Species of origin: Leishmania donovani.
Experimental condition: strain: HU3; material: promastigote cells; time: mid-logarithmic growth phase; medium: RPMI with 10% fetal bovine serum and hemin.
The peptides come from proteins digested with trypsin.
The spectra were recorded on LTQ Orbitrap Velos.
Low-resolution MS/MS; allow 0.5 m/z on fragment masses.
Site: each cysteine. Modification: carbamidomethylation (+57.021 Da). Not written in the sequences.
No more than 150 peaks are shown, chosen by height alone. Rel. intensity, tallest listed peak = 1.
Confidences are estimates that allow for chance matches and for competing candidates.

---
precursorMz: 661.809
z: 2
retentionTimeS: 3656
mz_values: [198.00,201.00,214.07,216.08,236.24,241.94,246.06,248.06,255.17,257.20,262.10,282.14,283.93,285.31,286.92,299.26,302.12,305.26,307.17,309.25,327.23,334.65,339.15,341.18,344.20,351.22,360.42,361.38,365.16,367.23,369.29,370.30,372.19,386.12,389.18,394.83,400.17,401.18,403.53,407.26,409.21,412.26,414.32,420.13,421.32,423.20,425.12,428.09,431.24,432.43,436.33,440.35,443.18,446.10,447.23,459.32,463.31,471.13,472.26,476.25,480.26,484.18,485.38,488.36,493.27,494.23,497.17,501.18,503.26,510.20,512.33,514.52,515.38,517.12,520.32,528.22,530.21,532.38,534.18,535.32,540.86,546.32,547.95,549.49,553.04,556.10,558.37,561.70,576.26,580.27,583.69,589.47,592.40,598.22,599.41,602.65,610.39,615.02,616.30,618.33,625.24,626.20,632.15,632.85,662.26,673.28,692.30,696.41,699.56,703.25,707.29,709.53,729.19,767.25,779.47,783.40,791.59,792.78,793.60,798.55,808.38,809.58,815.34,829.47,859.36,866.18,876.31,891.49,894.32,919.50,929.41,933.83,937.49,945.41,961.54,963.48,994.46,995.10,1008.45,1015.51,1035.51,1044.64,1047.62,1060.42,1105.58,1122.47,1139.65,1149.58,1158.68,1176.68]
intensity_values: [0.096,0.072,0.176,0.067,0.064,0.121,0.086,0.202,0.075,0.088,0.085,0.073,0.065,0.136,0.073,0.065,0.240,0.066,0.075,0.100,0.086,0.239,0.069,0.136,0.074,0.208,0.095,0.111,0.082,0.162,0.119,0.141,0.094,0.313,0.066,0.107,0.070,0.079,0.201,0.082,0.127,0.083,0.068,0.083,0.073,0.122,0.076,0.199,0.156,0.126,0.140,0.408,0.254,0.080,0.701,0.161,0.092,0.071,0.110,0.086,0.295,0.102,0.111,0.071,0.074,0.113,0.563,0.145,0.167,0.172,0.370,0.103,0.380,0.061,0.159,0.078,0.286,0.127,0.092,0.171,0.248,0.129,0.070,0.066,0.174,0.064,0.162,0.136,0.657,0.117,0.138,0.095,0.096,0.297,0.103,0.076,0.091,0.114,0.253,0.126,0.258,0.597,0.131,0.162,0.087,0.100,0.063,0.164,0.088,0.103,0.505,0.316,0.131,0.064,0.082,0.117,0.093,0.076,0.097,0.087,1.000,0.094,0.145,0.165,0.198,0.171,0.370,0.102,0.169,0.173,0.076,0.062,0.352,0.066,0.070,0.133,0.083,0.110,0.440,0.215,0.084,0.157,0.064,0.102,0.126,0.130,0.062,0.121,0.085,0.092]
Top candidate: SLNAETMESNAR (prob. 99%)
Calculated mass: 1321.5932 Da
Explained intensity: 27%
Cleavages seen: 9 of 11
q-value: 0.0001
Species: Leishmania donovani
Neutral mass: 1321.603 Da
Fragment assignments: b2 at 201.00, y2 at 246.06, b4 at 386.12, y4 at 447.23, b5-H2O at 497.17, b5 at 515.38, y5 at 576.26, b6 at 616.30, y6 at 707.29, y7 at 808.38, b8-NH3 at 859.36, b8 at 876.31, y8 at 937.49, b9-H2O at 945.41, b9 at 963.48, y9 at 1008.45, b10-NH3 at 1060.42, y10 at 1122.47